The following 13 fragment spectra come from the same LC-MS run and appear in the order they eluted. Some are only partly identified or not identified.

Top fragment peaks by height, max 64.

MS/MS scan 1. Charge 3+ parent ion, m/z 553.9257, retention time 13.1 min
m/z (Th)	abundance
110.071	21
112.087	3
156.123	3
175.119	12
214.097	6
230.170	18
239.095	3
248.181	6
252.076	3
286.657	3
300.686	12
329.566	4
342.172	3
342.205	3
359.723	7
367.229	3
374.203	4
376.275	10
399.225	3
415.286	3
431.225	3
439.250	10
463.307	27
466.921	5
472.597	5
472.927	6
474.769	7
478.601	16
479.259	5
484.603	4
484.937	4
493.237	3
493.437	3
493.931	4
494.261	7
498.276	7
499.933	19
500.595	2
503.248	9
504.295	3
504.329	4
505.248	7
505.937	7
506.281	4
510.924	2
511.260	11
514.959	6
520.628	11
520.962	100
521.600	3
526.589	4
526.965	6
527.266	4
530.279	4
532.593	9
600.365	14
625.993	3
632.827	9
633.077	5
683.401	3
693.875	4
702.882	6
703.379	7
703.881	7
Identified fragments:
- 110.071: imm(H)
- 230.170: intact tag
- 300.686: y3 2+
- 342.205: y4-CH4SO 2+
- 374.203: y4 2+
- 376.275: y1
- 399.225: y5-CH4SO 2+
- 431.225: y5 2+
- 463.307: y2
- 498.276: y7-CH4SO 2+
- 503.248: b3-H3PO4
- 530.279: y7 2+
- 532.593: precursor-CH4SO 3+
- 600.365: y3
- 683.401: y4-CH4SO
Top candidate: (+229.16)-GM(+15.99)S(+79.97)PTNM(+15.99)HSK(+229.16) (0.98)
Modifications: a TMT 6/10/11-plex tag on the N-terminus, oxidation on M2, phosphorylation on S3, oxidation on M7 and a TMT 6/10/11-plex tag on K10; Backbone bonds with an ion: 6 of 9

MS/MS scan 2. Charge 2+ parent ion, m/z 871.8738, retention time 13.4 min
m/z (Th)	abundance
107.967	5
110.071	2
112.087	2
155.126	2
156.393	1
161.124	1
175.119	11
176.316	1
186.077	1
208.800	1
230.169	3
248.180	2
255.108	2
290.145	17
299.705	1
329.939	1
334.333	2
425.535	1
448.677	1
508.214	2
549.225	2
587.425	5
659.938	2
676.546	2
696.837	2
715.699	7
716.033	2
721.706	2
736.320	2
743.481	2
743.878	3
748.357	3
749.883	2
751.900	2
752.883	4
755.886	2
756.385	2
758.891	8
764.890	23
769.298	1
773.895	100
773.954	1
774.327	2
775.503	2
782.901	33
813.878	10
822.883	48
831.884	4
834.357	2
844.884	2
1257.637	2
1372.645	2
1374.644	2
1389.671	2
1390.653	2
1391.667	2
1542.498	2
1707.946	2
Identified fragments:
- 112.087: imm(R-NH3)
- 175.119: y1
- 230.169: intact tag
- 290.145: y2
- 549.225: y5
- 587.425: b1
- 743.481: b3-H3PO4
- 822.883: precursor-H3PO4 2+
Top candidate: (+229.16)-K(+229.16)SS(+79.97)GS(+79.97)ESGDDR (0.45); or (+229.16)-K(+229.16)S(+79.97)SGS(+79.97)ESGDDR (0.40)

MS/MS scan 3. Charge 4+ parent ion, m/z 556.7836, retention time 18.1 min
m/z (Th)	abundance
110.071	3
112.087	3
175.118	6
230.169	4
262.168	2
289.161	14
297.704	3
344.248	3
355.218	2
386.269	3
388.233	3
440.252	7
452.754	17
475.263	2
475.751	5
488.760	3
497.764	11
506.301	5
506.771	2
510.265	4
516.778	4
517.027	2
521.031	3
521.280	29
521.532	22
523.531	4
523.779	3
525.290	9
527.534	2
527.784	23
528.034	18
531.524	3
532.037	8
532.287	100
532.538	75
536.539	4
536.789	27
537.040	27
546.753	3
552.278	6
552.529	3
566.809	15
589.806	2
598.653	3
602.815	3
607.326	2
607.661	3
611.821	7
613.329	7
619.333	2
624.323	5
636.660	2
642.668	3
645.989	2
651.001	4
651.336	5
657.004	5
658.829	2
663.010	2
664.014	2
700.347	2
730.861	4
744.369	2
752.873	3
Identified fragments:
- 110.071: imm(H)
- 112.087: imm(R-NH3)
- 175.118: y1
- 230.169: intact tag
- 262.168: b2 2+
- 289.161: y2
- 355.218: b4 2+
- 386.269: b1
- 388.233: y4 2+
- 440.252: b6-H3PO4 2+
- 452.754: y5 2+
- 497.764: b7-H3PO4 2+
- 506.301: b2-NH3
- 510.265: y6 2+
- 532.287: precursor-H3PO4 4+
- 532.538: precursor-H3PO4 4+ iso1
- 546.753: b7 2+
- 552.278: precursor-H2O 4+
- 552.529: precursor-NH3 4+
- 566.809: y7 2+
- 611.821: b9-H3PO4 2+
- 624.323: y8 2+
- 645.989: b12 3+
- 658.829: y9-H3PO4 2+
- 752.873: y11-H3PO4 2+
Top candidate: (+229.16)-RHVSTS(+79.97)DIDEK(+229.16)ENR (0.85); or (+229.16)-RHVST(+79.97)SDIDEK(+229.16)ENR (0.10)
Modifications: a TMT 6/10/11-plex tag on the N-terminus, phosphorylation on S6 and a TMT 6/10/11-plex tag on K11; Backbone bonds with an ion: 10 of 13

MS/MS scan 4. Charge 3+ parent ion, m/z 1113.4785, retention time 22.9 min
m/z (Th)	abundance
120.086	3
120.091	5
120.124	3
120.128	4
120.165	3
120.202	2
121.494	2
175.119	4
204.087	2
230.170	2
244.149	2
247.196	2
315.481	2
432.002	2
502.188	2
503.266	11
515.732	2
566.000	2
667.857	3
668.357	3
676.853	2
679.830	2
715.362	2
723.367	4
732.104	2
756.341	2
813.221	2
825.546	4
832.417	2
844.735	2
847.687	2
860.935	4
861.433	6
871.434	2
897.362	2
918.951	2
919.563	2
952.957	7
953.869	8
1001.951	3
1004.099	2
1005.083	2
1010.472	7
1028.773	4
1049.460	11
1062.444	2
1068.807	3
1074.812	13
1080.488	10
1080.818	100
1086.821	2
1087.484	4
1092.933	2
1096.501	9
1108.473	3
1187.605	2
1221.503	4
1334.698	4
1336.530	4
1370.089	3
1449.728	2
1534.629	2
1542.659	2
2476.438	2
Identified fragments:
- 175.119: y1
- 230.170: intact tag
- 502.188: internal DRDD
- 503.266: b3
- 667.857: y9 2+
- 668.357: y9 2+ iso1
- 825.546: y5
- 860.935: y12 2+
- 861.433: y12 2+ iso1
- 952.957: y14-H3PO4 2+
- 953.869: b17-H3PO4 2+
- 1001.951: y14 2+
- 1010.472: y15-H3PO4 2+
- 1049.460: b9
- 1080.818: precursor-H3PO4 3+
- 1096.501: y17-H3PO4 2+
- 1221.503: b11
- 1334.698: y9
- 1336.530: b12
- 1449.728: y10
Top candidate: (+229.16)-SADGSSAEDGDDS(+79.97)DRDDGEYC(+57.02)PPVK(+229.16)R (0.90)
Modifications: a TMT 6/10/11-plex tag on the N-terminus, phosphorylation on S13, carbamidomethylation on C21 and a TMT 6/10/11-plex tag on K25; Backbone bonds with an ion: 9 of 25

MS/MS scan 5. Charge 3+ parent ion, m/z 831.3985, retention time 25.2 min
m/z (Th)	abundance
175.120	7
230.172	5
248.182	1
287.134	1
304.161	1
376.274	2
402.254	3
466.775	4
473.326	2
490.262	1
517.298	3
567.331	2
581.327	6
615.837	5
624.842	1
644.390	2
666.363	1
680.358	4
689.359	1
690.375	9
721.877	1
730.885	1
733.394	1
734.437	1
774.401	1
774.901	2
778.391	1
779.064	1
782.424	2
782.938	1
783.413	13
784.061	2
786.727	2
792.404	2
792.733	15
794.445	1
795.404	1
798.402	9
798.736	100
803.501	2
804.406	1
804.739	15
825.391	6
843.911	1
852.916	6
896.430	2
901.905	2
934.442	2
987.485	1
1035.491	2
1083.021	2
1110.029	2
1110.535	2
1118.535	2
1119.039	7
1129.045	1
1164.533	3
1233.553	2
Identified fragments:
- 175.120: y1
- 230.172: intact tag
- 287.134: y2-NH3
- 304.161: y2
- 402.254: b3 2+
- 466.775: b4 2+
- 490.262: y4
- 517.298: b5 2+
- 581.327: b6 2+
- 615.837: b7-H3PO4 2+
- 680.358: b8-H3PO4 2+
- 690.375: y6
- 730.885: b9-H3PO4 2+
- 795.404: b10-H3PO4 2+
- 798.736: precursor-H3PO4 3+
- 803.501: b3
- 825.391: precursor-H2O 3+
- 852.916: b11-H3PO4 2+
- 896.430: b12-H3PO4 2+
- 901.905: b11 2+
- 934.442: y8
- 1035.491: y9
- 1110.535: b16-H3PO4 2+
- 1164.533: y10
- 1233.553: y11-H3PO4
Top candidate: (+229.16)-SK(+229.16)EETQS(+79.97)ETEDSLSVER (0.99)
Modifications: a TMT 6/10/11-plex tag on the N-terminus, a TMT 6/10/11-plex tag on K2 and phosphorylation on S7; Backbone bonds with an ion: 11 of 16

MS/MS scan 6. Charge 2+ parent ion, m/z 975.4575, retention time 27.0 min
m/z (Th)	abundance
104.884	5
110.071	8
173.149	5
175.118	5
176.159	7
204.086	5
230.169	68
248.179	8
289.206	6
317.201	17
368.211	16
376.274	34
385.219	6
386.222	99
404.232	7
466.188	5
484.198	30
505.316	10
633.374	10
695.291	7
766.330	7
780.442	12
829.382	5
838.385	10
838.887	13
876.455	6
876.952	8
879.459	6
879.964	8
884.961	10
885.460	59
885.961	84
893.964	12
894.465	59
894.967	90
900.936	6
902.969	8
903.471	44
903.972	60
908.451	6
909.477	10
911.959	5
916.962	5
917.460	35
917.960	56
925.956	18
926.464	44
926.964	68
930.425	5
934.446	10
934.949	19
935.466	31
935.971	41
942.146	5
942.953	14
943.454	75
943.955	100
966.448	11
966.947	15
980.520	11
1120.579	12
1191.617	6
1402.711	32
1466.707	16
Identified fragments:
- 230.169: intact tag
- 289.206: a1
- 317.201: b1
- 376.274: y1
- 386.222: b2-H3PO4
- 466.188: b2-H2O
- 484.198: b2
- 505.316: y2
- 633.374: y3
- 695.291: b4
- 766.330: b5
- 780.442: y4
- 909.477: y5
- 926.464: precursor-H3PO4 2+
- 926.964: precursor-H3PO4 2+ iso1
- 943.454: b8-H3PO4
- 966.448: precursor-H2O 2+
- 966.947: precursor-NH3 2+
- 980.520: y6
- 1120.579: y8-CH4SO
- 1191.617: y9-CH4SO
- 1402.711: y11-CH4SO
- 1466.707: y11
Top candidate: (+229.16)-SS(+79.97)PNAGM(+15.99)AEFQEK(+229.16) (0.98)
Modifications: a TMT 6/10/11-plex tag on the N-terminus, phosphorylation on S2, oxidation on M7 and a TMT 6/10/11-plex tag on K13; Backbone bonds with an ion: 10 of 12

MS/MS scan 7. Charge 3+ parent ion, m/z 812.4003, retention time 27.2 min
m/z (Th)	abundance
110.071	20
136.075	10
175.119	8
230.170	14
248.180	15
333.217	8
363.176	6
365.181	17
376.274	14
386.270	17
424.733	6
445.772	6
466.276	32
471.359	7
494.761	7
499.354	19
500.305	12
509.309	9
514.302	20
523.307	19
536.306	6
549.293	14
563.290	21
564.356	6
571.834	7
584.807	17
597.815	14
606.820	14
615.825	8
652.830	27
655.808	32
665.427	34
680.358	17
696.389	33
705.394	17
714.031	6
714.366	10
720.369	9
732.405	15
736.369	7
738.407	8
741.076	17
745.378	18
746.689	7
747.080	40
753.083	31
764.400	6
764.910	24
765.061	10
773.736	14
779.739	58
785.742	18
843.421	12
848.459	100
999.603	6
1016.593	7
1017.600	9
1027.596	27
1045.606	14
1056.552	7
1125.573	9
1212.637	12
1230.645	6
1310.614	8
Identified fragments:
- 110.071: imm(H)
- 175.119: y1
- 230.170: intact tag
- 333.217: b4-H3PO4 2+
- 363.176: internal PQH
- 386.270: b1
- 424.733: y8 2+
- 445.772: b6-H3PO4 2+
- 466.276: y4
- 471.359: a2
- 494.761: b6 2+
- 499.354: b2
- 514.302: b7-H3PO4 2+
- 563.290: b7 2+
- 606.820: y12-H3PO4 2+
- 655.808: y12 2+
- 665.427: b4-H3PO4
- 745.378: b11-H3PO4 2+
- 779.739: precursor-H3PO4 3+
- 848.459: y8
- 1027.596: b7-H3PO4
- 1125.573: b7
- 1212.637: y12-H3PO4
- 1310.614: y12
Top candidate: (+229.16)-RIPS(+79.97)PQHPPTS(+79.97)PPTSPPPR (0.85)
Modifications: a TMT 6/10/11-plex tag on the N-terminus, phosphorylation on S4 and phosphorylation on S11; Backbone bonds with an ion: 7 of 18

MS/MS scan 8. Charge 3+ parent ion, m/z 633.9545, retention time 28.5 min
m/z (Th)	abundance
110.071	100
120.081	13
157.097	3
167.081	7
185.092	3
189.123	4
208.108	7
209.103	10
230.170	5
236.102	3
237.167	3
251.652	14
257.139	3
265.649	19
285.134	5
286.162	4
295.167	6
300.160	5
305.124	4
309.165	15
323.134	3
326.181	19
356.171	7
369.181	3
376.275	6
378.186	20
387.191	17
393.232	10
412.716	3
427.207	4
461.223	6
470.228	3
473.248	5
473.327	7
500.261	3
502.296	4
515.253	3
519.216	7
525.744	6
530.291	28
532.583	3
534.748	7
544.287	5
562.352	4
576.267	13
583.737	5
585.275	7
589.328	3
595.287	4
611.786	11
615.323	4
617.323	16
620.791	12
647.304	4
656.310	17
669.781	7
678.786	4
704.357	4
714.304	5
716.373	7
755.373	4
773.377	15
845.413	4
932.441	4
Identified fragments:
- 110.071: imm(H)
- 120.081: imm(F)
- 157.097: internal PS-CO
- 167.081: internal PS-H2O
- 185.092: internal PS
- 189.123: y2
- 209.103: internal HA
- 230.170: intact tag
- 257.139: internal FH-CO
- 265.649: b2 2+
- 285.134: internal FH
- 300.160: b3-H2O 2+
- 309.165: b3 2+
- 326.181: y3
- 356.171: internal AFH
- 387.191: b5-H3PO4 2+
- 393.232: b1
- 427.207: internal AAFH
- 473.248: y4
- 502.296: a2
- 515.253: y10 2+
- 519.216: b7-H2O 2+
- 530.291: b2
- 544.287: y5
- 583.737: b8-H2O 2+
- 589.328: a3
- 615.323: y6
- 617.323: b3
- 669.781: b10-H2O 2+
- 678.786: b10 2+
- 704.357: b4
- 714.304: b11 2+
- 716.373: y7
- 773.377: b5-H3PO4
- 845.413: y8
- 932.441: y9
Top candidate: (+229.16)-YHSSS(+79.97)PSETAAFHAV (0.95)
Modifications: a TMT 6/10/11-plex tag on the N-terminus and phosphorylation on S5; Backbone bonds with an ion: 13 of 14

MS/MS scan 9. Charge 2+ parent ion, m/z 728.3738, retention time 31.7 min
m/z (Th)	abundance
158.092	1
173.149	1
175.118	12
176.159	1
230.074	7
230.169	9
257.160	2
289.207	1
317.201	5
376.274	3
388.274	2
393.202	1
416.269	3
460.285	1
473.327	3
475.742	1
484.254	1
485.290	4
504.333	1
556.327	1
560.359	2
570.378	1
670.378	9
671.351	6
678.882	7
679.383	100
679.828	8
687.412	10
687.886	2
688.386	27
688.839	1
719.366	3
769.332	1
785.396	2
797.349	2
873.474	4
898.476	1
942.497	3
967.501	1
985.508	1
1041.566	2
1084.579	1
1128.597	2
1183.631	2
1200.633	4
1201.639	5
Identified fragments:
- 158.092: y1-NH3
- 175.118: y1
- 230.074: internal DN
- 230.169: intact tag
- 257.160: y2-NH3
- 289.207: a1
- 317.201: b1
- 388.274: a2
- 416.269: b2
- 460.285: y4
- 485.290: b3-H3PO4
- 556.327: b4-H3PO4
- 671.351: b5-H3PO4
- 679.383: precursor-H3PO4 2+
- 687.412: y6
- 719.366: precursor-H2O 2+
- 769.332: b5
- 785.396: b6-H3PO4
- 873.474: y8
- 898.476: b7-H3PO4
- 942.497: y9-H3PO4
- 985.508: b8-H3PO4
- 1041.566: y10-H3PO4
- 1084.579: b9-H3PO4
Top candidate: (+229.16)-SVS(+79.97)ADNLSVVR (0.99)
Modifications: a TMT 6/10/11-plex tag on the N-terminus and phosphorylation on S3; Backbone bonds with an ion: 6 of 10

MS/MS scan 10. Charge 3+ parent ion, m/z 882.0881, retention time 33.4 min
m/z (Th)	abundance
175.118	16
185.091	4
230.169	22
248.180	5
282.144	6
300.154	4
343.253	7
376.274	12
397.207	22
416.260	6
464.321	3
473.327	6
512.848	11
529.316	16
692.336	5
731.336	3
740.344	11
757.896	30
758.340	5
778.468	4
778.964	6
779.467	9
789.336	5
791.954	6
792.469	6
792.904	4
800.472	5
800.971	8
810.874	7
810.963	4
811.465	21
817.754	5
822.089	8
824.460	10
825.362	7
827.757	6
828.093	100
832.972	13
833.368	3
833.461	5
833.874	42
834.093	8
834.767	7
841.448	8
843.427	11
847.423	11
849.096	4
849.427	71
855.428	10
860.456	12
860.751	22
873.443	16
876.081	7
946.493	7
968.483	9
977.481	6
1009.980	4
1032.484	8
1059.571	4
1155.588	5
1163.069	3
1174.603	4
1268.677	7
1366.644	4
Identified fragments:
- 175.118: y1
- 230.169: intact tag
- 343.253: b1
- 416.260: y3
- 529.316: b3
- 757.896: y14 2+
- 847.423: y8
- 849.427: precursor-H3PO4 3+
- 860.751: precursor-CH4SO 3+
- 876.081: precursor-H2O 3+
- 946.493: y9
- 1032.484: b8-H3PO4
- 1059.571: y10
- 1174.603: y11
Top candidate: (+229.16)-LADAM(+15.99)SES(+79.97)PSRDIVGSGTELQR (0.55); or (+229.16)-LADAM(+15.99)S(+79.97)ESPSRDIVGSGTELQR (0.35)

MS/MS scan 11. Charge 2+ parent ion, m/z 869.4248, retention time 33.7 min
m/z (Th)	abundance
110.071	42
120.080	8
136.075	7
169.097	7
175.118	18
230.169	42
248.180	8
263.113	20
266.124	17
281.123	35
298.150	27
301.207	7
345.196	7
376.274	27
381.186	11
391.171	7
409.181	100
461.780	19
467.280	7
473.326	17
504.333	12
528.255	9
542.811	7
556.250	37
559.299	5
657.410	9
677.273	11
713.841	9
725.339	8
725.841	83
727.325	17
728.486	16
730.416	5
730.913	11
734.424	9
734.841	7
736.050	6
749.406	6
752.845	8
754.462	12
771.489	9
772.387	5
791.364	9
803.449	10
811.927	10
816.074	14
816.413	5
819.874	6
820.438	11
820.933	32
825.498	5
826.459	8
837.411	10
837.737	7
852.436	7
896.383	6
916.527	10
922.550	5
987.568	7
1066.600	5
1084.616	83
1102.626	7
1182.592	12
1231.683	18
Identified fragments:
- 110.071: imm(H)
- 120.080: imm(F)
- 169.097: internal PA
- 230.169: intact tag
- 263.113: b2-H2O
- 266.124: internal HQ
- 281.123: b2
- 376.274: y1
- 381.186: a3
- 391.171: b3-H2O
- 409.181: b3
- 504.333: y2
- 528.255: a4
- 542.811: y8-H3PO4 2+
- 556.250: b4
- 734.424: y4
- 803.449: y5-H3PO4
- 820.438: precursor-H3PO4 2+
- 916.527: y6-H3PO4
- 987.568: y7-H3PO4
- 1084.616: y8-H3PO4
- 1182.592: y8
- 1231.683: y9-H3PO4
Top candidate: (+42.01)-THQFPALS(+79.97)TEQK(+229.16) (0.95)
Modifications: acetylation on the N-terminus, phosphorylation on S8 and a TMT 6/10/11-plex tag on K12; Backbone bonds with an ion: 6 of 11

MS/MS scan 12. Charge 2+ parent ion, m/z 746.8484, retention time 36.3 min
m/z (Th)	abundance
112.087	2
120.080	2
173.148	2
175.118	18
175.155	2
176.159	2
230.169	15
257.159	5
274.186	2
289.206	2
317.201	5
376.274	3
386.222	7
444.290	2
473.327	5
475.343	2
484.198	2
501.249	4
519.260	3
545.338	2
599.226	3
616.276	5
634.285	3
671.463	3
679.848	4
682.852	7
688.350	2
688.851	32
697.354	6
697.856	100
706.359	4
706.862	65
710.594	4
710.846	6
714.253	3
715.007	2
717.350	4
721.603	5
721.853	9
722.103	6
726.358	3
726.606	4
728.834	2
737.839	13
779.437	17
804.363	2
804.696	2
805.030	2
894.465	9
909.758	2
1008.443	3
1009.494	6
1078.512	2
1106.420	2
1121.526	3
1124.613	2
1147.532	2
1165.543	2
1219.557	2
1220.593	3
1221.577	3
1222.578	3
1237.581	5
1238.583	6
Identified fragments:
- 112.087: imm(R-NH3)
- 120.080: imm(F)
- 175.118: y1
- 230.169: intact tag
- 257.159: y2-NH3
- 274.186: y2
- 289.206: a1
- 317.201: b1
- 386.222: b2-H3PO4
- 444.290: y4
- 484.198: b2
- 501.249: b3-H3PO4
- 545.338: y5
- 599.226: b3
- 616.276: b4-H3PO4
- 697.856: precursor-H3PO4 2+
- 714.253: b4
- 737.839: precursor-H2O 2+
- 779.437: y7
- 894.465: y8
- 1008.443: b8-H3PO4
- 1009.494: y9
- 1078.512: y10-H3PO4
- 1106.420: b8
- 1121.526: b9-H3PO4
- 1220.593: b10-H3PO4
Top candidate: (+229.16)-SS(+79.97)DDSFTGLVR (0.98)
Modifications: a TMT 6/10/11-plex tag on the N-terminus and phosphorylation on S2; Backbone bonds with an ion: 9 of 10

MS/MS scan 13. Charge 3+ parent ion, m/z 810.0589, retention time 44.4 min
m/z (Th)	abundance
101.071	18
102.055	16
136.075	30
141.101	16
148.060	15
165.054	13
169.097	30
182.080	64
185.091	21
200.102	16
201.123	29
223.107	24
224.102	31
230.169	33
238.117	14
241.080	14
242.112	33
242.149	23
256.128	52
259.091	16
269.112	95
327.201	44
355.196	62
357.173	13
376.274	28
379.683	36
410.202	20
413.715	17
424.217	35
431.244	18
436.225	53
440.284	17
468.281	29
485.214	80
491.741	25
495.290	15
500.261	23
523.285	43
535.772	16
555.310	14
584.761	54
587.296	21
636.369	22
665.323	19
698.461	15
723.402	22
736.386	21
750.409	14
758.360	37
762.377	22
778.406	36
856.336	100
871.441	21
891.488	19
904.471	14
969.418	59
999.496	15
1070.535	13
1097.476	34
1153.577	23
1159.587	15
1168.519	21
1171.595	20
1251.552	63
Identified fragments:
- 101.071: imm(Q)
- 136.075: imm(Y)
- 182.080: y1
- 224.102: internal PSG-H2O
- 230.169: intact tag
- 238.117: internal PAS-H2O
- 242.112: internal PSG
- 256.128: internal PAS
- 269.112: y2
- 355.196: internal PSGI
- 357.173: internal TPAS
- 410.202: internal PAPSG
- 424.217: internal PASPA
- 431.244: b2
- 468.281: internal PSGII
- 500.261: b3-H3PO4
- 523.285: internal PAPSGI
- 555.310: internal PSGIIS
- 587.296: b4-H3PO4
- 736.386: y7
- 758.360: b6-H3PO4
- 856.336: b6
- 871.441: b7-H3PO4
- 904.471: y9
- 969.418: b7
- 999.496: b8-H3PO4
- 1070.535: b9-H3PO4
- 1097.476: b8
- 1159.587: y12
- 1168.519: b9
- 1171.595: b10-H3PO4
- 1251.552: b10-H2O
Top candidate: (+229.16)-SNS(+79.97)SGNLQATPASPAPSGIISY (0.90); or (+229.16)-SNSS(+79.97)GNLQATPASPAPSGIISY (0.10)
Modifications: a TMT 6/10/11-plex tag on the N-terminus and phosphorylation on S3; Backbone bonds with an ion: 10 of 21

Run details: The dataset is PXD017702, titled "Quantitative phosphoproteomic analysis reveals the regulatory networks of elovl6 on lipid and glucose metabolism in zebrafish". Material from Danio rerio was analysed. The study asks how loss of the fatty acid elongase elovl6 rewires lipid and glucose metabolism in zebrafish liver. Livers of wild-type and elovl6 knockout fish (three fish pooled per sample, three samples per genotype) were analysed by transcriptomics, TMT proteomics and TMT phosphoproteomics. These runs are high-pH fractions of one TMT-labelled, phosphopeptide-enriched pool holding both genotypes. Sample conditions: material: liver; extract: IMAC phosphopeptide enrichment; tmt mix: wild type and elovl6 knockout livers. Enzyme: trypsin. Fragmentation: HCD; instrument: Q Exactive Plus.